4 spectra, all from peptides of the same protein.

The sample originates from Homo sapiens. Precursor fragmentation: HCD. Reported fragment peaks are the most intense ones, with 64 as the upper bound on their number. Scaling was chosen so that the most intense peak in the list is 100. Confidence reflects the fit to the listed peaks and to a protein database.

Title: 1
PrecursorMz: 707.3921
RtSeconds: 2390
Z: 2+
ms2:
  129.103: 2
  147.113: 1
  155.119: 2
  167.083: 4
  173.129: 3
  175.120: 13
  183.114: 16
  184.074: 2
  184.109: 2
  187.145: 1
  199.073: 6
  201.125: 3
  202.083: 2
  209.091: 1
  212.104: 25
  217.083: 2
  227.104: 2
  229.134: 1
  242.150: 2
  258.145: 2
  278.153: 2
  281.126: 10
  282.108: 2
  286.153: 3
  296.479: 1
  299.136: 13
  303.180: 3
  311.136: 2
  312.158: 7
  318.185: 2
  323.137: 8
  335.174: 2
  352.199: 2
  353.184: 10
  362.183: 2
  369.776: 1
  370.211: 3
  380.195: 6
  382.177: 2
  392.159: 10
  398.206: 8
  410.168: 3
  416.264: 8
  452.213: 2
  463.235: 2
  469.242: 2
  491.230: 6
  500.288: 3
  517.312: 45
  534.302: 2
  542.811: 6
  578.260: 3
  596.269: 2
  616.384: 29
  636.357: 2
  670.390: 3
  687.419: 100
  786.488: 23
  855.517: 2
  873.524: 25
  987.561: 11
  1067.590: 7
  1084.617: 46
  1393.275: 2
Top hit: ISEPNSVAVTLQR
Chance of being right: 99%
Peak assignments: 173.129 = a2, 175.120 = y1, 183.114 = b2-H2O, 184.074 = internal NS-H2O, 184.109 = internal PN-CO, 199.073 = internal SE-H2O, 201.125 = b2, 202.083 = internal NS, 209.091 = internal EP-H2O, 212.104 = internal PN, 217.083 = internal SE, 227.104 = internal EP, 242.150 = internal LQ, 258.145 = internal SVA, 281.126 = internal PNS-H2O, 286.153 = y2-NH3, 299.136 = internal PNS, 303.180 = y2, 312.158 = b3-H2O, 398.206 = internal PNSV, 416.264 = y3, 469.242 = internal PNSVA, 500.288 = y4-NH3, 517.312 = y4, 534.302 = y10-NH3++, 542.811 = y10++, 616.384 = y5, 670.390 = y6-NH3, 687.419 = y6, 786.488 = y7, 855.517 = y8-H2O, 873.524 = y8, 987.561 = y9, 1067.590 = y10-NH3, 1084.617 = y10

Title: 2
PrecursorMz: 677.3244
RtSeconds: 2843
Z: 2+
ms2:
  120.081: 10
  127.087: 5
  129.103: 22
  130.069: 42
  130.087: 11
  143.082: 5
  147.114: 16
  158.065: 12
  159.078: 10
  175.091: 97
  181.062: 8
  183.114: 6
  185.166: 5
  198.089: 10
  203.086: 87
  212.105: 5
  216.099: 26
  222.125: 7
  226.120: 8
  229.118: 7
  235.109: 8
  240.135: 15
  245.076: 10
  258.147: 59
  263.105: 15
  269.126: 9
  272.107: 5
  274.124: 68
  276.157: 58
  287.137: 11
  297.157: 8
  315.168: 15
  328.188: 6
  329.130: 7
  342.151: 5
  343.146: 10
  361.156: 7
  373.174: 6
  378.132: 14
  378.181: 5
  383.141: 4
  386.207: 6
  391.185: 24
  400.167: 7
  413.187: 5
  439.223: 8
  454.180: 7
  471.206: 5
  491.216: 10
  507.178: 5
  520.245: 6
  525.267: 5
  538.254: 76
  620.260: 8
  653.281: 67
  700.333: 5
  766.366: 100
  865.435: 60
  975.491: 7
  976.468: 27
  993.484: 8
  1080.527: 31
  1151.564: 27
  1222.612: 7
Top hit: MAASQVLDFDEK
Chance of being right: 99%
Peak assignments: 120.081 = imm F, 129.103 = y1-H2O, 130.087 = y1-NH3, 143.082 = internal AA, 147.114 = y1, 159.078 = internal AS, 175.091 = a2, 198.089 = internal SQ-H2O, 203.086 = b2, 216.099 = internal SQ, 229.118 = internal LD, 235.109 = internal DF-CO, 245.076 = internal DE, 258.147 = y2-H2O, 263.105 = internal DF, 269.126 = internal ASQ-H2O, 274.124 = b3, 276.157 = y2, 287.137 = internal ASQ, 297.157 = internal SQV-H2O, 315.168 = internal SQV, 328.188 = internal VLD, 343.146 = b4-H2O, 361.156 = b4, 373.174 = y3-H2O, 378.132 = internal DFD, 386.207 = internal ASQV, 391.185 = y3, 471.206 = b5-H2O, 491.216 = internal LDFD, 507.178 = internal DFDE, 520.245 = y4-H2O, 538.254 = y4, 653.281 = y5, 766.366 = y6, 865.435 = y7, 975.491 = y8-H2O, 976.468 = y8-NH3, 1080.527 = y9, 1151.564 = y10, 1222.612 = y11

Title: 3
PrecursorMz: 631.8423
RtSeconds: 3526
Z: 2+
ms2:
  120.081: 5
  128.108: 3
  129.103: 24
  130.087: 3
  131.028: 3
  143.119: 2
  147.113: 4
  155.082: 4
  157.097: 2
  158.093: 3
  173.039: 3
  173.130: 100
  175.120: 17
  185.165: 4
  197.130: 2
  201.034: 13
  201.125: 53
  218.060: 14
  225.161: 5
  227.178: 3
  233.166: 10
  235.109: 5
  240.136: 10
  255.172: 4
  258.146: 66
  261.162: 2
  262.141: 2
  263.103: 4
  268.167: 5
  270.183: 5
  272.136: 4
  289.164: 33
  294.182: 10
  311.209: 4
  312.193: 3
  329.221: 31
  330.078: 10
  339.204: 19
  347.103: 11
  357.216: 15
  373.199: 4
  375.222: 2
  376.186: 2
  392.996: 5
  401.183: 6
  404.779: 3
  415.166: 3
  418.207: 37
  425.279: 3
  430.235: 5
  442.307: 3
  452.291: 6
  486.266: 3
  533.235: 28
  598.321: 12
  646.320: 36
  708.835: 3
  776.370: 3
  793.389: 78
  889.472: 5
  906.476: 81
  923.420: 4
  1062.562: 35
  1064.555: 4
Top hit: SLGVLFLDENR
Chance of being right: 99%
Peak assignments: 120.081 = imm F, 129.103 = internal GV-CO, 157.097 = internal GV, 158.093 = y1-NH3, 173.130 = a2, 175.120 = y1, 201.125 = b2, 233.166 = internal LF-CO, 240.136 = b3-H2O, 258.146 = b3, 261.162 = internal LF, 270.183 = internal LGV, 272.136 = y2-NH3, 289.164 = y2, 329.221 = a4, 339.204 = b4-H2O, 357.216 = b4, 376.186 = internal FLD, 401.183 = y3-NH3, 418.207 = y3, 452.291 = b5-H2O, 533.235 = y4, 646.320 = y5, 776.370 = y6-NH3, 793.389 = y6, 906.476 = y7, 1062.562 = y9

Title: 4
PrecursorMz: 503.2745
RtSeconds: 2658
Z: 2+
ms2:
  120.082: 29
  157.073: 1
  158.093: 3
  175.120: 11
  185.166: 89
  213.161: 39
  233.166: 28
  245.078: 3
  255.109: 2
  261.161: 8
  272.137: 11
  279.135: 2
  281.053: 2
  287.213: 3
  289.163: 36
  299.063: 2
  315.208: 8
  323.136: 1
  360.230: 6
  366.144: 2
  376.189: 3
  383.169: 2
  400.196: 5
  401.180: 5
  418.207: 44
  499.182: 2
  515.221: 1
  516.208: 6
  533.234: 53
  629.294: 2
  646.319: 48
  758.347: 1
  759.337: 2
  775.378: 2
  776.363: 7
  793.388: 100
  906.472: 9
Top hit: VLFLDENR
Chance of being right: 99%
Peak assignments: 120.082 = imm F, 158.093 = y1-NH3, 175.120 = y1, 185.166 = a2, 213.161 = b2, 233.166 = internal LF-CO, 245.078 = internal DE, 261.161 = internal LF, 272.137 = y2-NH3, 289.163 = y2, 360.230 = b3, 376.189 = internal FLD, 400.196 = y3-H2O, 401.180 = y3-NH3, 418.207 = y3, 515.221 = y4-H2O, 516.208 = y4-NH3, 533.234 = y4, 629.294 = y5-NH3, 646.319 = y5, 775.378 = y6-H2O, 776.363 = y6-NH3, 793.388 = y6, 906.472 = y7

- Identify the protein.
  Growth/differentiation factor 10 (GDF10, P55107).

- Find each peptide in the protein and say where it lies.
  ISEPNSVAVTLQR (253-265), MAASQVLDFDEK (349-360), SLGVLFLDENR (450-460), VLFLDENR (453-460).

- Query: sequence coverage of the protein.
  Sequence coverage: 36/478 residues, 8%.